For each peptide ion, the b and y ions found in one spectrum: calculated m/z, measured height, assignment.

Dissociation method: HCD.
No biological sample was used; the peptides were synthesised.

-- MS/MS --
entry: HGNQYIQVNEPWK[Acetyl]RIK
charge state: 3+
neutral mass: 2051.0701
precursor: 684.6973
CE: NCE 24
Peak,Peak m/z,Relative intensity,assignment
1,147.113,7,y1
2,195.088,25,b2
3,260.197,2,y2
4,300.630,15,b5^2
5,309.131,5,b3
6,357.172,22,b6^2
7,416.298,10,y3
8,421.201,21,b7^2
9,435.271,72,y6^2
10,437.189,13,b4
11,470.735,14,b8^2
12,499.793,8,y7^2
13,527.757,5,b9^2
14,556.814,18,y8^2
15,586.404,5,y4
16,592.278,33,b10^2
17,600.253,28,b5
18,606.348,14,y9^2
19,670.378,17,y10^2
20,713.337,37,b6
21,726.920,8,y11^2
22,772.483,8,y5
23,808.451,17,y12^2
24,841.395,50,b7
25,869.536,80,y6
26,872.481,13,y13^2
27,896.948,11,b14^2
28,929.502,54,y14^2
29,940.464,25,b8
30,953.490,25,b15^2
31,958.013,100,y15^2
32,998.578,13,y7
33,1054.506,11,b9
34,1112.621,30,y8
35,1183.549,29,b10
36,1211.690,11,y9
37,1339.748,3,y10

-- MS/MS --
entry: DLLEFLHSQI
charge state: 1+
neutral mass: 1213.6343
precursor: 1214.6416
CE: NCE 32
Peak,Peak m/z,Relative intensity,assignment
1,229.118,18,b2
2,260.160,5,y2
3,342.202,26,b3
4,347.193,5,y3
5,471.245,53,b4
6,484.251,100,y4
7,597.336,17,y5
8,618.313,55,b5
9,731.397,26,b6
10,744.404,15,y6
11,868.456,40,b7
12,873.446,7,y7
13,955.488,25,b8
14,986.531,4,y8
15,1083.547,12,b9
16,1099.615,3,y9

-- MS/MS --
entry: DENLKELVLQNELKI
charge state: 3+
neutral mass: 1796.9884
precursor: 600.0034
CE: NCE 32
Peak,Peak m/z,Relative intensity,assignment
1,132.102,32,y1
2,245.077,55,b2
3,260.197,100,y2
4,308.687,2,y5^2
5,359.120,67,b3
6,365.174,8,b6^2
7,372.716,12,y6^2
8,373.281,35,y3
9,421.716,10,b7^2
10,429.258,22,y7^2
11,471.251,4,b8^2
12,472.204,43,b4
13,478.792,1,y8^2
14,502.324,15,y4
15,527.793,2,b9^2
16,591.822,3,b10^2
17,599.856,2,y10^2
18,616.366,69,y5
19,648.843,3,b11^2
20,663.903,6,y11^2
21,713.365,10,b12^2
22,720.445,2,y12^2
23,729.341,60,b6
24,744.425,57,y6
25,777.467,7,y13^2
26,842.425,87,b7
27,857.509,62,y7
28,941.494,56,b8
29,956.578,8,y8
30,1054.578,9,b9
31,1069.662,2,y9
32,1182.636,2,b10
33,1198.704,1,y10

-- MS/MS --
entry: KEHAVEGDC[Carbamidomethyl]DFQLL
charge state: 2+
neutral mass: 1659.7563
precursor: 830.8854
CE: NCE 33
Peak,Peak m/z,Relative intensity,assignment
1,132.102,16,y1
2,245.186,33,y2
3,258.145,8,b2
4,373.245,4,y3
5,395.204,19,b3
6,433.704,9,b8^2
7,466.241,23,b4
8,513.719,10,b9^2
9,565.309,39,b5
10,571.233,100,b10^2
11,644.767,38,b11^2
12,694.352,29,b6
13,708.796,36,b12^2
14,751.373,9,b7
15,765.338,10,b13^2
16,866.400,19,b8
17,910.398,1,y7
18,1026.431,7,b9
19,1141.458,39,b10
20,1288.526,20,b11
21,1416.585,7,b12

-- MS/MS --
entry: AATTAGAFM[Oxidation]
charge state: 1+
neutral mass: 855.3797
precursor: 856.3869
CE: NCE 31
Peak,Peak m/z,Relative intensity,assignment
1,143.081,2,b2
2,166.053,63,y1
3,244.129,7,b3
4,313.122,100,y2
5,345.177,7,b4
6,384.159,11,y3
7,416.214,5,b5
8,441.180,27,y4
9,473.235,18,b6
10,512.217,21,y5
11,544.273,13,b7
12,613.265,10,y6
13,714.313,4,y7

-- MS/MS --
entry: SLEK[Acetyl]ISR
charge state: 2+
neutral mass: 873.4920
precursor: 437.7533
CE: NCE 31
Peak,Peak m/z,Relative intensity,assignment
1,175.119,10,y1
2,201.123,24,b2
3,262.151,21,y2
4,273.174,2,y4^2
5,330.166,2,b3
6,337.695,1,y5^2
7,375.235,25,y3
8,394.237,4,y6^2
9,500.271,2,b4
10,545.341,37,y4
11,674.383,100,y5
12,787.467,2,y6